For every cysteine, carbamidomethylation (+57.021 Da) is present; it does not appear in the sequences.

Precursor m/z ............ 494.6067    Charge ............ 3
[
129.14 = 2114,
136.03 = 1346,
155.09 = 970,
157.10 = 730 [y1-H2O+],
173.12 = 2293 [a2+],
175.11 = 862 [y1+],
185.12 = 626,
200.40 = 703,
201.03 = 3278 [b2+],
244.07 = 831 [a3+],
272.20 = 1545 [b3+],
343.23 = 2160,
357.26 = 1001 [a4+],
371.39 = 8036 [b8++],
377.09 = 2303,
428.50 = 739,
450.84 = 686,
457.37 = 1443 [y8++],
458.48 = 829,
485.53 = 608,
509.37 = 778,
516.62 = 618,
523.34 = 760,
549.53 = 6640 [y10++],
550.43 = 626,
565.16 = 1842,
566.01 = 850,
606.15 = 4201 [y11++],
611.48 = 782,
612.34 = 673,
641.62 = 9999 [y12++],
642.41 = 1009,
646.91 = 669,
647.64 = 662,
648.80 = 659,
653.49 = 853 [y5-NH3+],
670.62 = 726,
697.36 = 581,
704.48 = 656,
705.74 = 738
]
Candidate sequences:
- AEALLAGDAPERLR	high, 99%
Formula: C63H108N20O21 | Monoisotopic mass: 1480.7998 Da | Bond coverage: 6 of 13 | Protein match: Glutamate--tRNA ligase 1 (gltX1, A9W910) | Position in protein: 387-400 | Protein's organism: Methylorubrum extorquens

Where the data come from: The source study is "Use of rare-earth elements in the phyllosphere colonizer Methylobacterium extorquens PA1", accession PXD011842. Sample: Methylorubrum extorquens PA1. Experimental condition: strain: PA1; material: bacterial cells. Digestion: trypsin. Instrument: Orbitrap Fusion, HCD. Low-resolution MS/MS; allow 0.5 m/z on fragment masses.